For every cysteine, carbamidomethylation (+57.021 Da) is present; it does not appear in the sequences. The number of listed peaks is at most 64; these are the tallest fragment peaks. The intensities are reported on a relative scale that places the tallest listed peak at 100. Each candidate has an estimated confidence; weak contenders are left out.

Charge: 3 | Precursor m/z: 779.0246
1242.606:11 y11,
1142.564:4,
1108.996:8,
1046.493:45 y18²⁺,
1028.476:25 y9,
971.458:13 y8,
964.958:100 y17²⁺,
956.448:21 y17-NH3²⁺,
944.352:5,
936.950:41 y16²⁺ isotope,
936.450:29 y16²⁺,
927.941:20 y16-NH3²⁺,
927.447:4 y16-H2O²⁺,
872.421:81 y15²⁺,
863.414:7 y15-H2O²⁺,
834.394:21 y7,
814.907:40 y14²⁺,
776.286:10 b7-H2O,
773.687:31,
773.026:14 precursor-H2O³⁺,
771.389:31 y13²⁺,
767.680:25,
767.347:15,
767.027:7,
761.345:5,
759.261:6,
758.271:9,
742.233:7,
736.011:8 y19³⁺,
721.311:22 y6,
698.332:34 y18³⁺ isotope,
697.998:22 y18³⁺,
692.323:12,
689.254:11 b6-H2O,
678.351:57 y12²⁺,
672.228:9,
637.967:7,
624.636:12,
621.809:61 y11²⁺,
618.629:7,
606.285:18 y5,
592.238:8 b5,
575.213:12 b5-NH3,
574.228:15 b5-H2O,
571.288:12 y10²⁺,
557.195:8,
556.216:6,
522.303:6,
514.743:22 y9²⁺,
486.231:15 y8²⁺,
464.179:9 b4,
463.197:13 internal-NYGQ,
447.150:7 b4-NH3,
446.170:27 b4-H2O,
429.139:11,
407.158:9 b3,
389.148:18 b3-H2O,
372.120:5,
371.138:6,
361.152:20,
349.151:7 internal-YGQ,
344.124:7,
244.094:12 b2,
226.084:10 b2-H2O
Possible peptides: {"ENYGQDSWITLGHLDQDSTR": "secure, 99%"}
Modifications: none
Molecular formula: C99H147N29O37
Precursor mass error: +0.3 ppm
Matched intensity: 80%
Bonds covered: 15 of 19
From protein: Sodefrin repeats C (B3G3Z7)
Order not shown by the fragments: Q16-R20

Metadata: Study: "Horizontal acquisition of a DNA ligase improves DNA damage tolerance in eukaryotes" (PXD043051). This sample is of Adineta vaga origin. Sample conditions: material: whole animal soluble protein extract. Digested with trypsin. The instrument was timsTOF Pro.